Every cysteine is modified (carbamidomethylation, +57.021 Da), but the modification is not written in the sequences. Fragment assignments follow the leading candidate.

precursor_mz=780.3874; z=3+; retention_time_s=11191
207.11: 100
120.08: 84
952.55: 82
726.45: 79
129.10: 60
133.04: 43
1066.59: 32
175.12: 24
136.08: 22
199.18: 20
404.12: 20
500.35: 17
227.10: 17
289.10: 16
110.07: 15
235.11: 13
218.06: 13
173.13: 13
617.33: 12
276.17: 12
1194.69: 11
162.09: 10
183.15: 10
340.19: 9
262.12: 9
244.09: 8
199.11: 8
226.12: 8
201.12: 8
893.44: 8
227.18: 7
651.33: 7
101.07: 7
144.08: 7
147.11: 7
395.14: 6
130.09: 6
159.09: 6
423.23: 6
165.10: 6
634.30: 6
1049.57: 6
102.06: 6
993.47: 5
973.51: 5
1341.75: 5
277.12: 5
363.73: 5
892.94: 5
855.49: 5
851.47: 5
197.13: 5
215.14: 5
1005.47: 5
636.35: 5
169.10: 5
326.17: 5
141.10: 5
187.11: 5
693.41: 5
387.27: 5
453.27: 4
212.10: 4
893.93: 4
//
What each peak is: [(175.12, "y1 +R"), (387.27, "y3 +LV"), (500.35, "y4 +L"), (726.45, "y6 +PE"), (363.73, "y6++"), (855.49, "y7 +E"), (952.55, "y8 +P"), (1066.59, "y9 +N"), (1194.69, "y10 +K"), (1341.75, "y11 +F"), (851.47, "y15++"), (235.11, "b2 +SF"), (395.14, "b3 +C"), (1049.57, "y9-NH3"), (207.11, "a2"), (199.11, "internal PE-CO"), (199.18, "internal LL-CO"), (212.10, "internal NP"), (218.06, "internal CG"), (227.10, "internal PE"), (227.18, "internal LL"), (244.09, "internal GAD"), (262.12, "internal GGF"), (276.17, "internal FK"), (289.10, "internal CGA"), (340.19, "internal PEL"), (404.12, "internal CGAD"), (453.27, "internal PELL"), (102.06, "imm. E"), (120.08, "imm. F"), (133.04, "imm. C(cam)")]
Shortlist: {"SFCGADVGGFFKNPEPELLVR": "almost certain, 99%"}
Mods: only the fixed ones; Elemental formula: C106H159N27O31S; Calculated monoisotopic mass: 2338.1416 Da; Precursor error: -0.5 ppm; Share of listed intensity explained: 70%; Protein: Neutral alpha-glucosidase AB (GANAB, Q14697); Location: 642-662; Species: Homo sapiens; Neutral mass: 2338.140 Da; Residues the ladder does not order: S1-F2, G4-D6, V7-F10, P16-E17, L19-V20

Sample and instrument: Sample source (organism): Homo sapiens. Conditions of this sample: material: primary fibroblasts; treatment: untreated control; extract: cytoplasmic fraction; method: LC-MS/MS data-dependent, Q Exactive, label-free. Fragmentation was done with HCD.